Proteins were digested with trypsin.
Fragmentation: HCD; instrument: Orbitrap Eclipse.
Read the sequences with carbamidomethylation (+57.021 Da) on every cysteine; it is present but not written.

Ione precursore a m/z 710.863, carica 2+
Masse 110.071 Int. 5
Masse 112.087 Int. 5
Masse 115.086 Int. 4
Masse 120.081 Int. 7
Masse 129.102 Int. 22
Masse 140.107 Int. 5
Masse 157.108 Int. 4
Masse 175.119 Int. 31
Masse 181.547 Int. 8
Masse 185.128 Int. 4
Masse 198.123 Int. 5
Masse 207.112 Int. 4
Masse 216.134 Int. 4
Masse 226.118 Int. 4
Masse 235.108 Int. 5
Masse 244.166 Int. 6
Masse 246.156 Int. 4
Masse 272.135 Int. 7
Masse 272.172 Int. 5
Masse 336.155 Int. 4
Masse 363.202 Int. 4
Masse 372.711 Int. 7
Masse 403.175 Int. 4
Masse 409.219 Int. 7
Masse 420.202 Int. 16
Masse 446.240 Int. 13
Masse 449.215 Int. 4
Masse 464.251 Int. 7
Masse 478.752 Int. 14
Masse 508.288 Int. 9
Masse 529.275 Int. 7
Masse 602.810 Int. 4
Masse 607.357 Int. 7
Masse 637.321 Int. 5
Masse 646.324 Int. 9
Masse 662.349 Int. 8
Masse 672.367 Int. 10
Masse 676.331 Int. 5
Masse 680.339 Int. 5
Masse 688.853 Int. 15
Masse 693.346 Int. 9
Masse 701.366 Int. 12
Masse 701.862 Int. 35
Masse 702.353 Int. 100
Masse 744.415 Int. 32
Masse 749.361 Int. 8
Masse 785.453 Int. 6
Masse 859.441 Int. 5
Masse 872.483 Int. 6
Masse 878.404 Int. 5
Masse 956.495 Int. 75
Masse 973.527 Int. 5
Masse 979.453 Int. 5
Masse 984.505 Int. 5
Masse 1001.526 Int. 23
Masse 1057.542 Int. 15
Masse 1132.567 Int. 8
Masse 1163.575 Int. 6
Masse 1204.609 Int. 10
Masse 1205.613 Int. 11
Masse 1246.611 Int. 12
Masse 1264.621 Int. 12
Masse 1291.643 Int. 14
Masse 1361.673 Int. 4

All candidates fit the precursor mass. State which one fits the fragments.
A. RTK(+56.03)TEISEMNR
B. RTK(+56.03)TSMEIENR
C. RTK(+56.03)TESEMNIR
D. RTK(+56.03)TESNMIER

A
Matched b and y ions by option: 13 for A, 7 for B, 8 for C and 8 for D.

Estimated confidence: highly likely
Interpreted peaks:
m/z 112.087: immonium R-NH3
m/z 157.108: y1-H2O
m/z 175.119: y1
m/z 272.135: y2-NH3
m/z 403.175: y3-NH3
m/z 420.202: y3
m/z 672.367: b5
m/z 701.862: prec-H2O^2
m/z 702.353: prec-NH3^2
m/z 749.361: y6
m/z 785.453: b6
m/z 872.483: b7
m/z 878.404: y7
m/z 973.527: a8
m/z 979.453: y8
m/z 984.505: b8-NH3
m/z 1001.526: b8
m/z 1132.567: b9
m/z 1163.575: y9
m/z 1246.611: b10
m/z 1264.621: y10